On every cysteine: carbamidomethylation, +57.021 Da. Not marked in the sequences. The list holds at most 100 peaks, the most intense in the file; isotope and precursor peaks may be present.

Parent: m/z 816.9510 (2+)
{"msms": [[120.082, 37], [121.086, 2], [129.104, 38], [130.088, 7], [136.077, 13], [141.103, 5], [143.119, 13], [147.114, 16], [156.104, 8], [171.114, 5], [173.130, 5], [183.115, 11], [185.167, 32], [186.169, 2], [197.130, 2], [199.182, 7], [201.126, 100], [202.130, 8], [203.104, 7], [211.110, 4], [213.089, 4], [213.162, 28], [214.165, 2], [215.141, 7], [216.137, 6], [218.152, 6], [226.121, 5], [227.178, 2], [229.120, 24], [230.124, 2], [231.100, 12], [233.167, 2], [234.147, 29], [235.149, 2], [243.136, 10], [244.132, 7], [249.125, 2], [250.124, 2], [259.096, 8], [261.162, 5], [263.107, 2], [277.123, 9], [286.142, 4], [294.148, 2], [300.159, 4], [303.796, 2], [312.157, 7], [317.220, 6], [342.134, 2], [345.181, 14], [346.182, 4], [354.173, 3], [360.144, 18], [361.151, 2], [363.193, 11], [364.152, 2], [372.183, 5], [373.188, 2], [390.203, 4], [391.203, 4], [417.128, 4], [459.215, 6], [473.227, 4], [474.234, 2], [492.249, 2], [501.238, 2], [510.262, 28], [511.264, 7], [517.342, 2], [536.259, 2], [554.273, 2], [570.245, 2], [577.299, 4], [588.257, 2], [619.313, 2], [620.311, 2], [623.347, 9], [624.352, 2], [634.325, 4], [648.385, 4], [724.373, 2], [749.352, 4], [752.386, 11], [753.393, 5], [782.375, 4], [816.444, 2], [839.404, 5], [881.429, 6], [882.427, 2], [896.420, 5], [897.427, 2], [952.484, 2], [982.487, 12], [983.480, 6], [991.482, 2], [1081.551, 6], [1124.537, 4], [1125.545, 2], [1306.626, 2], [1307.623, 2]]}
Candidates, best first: not identified

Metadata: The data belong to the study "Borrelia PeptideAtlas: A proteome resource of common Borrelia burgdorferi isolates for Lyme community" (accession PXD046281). The analysed material came from Borreliella burgdorferi. The sample: strain: B31; time: stationary phase; method: Q Exactive.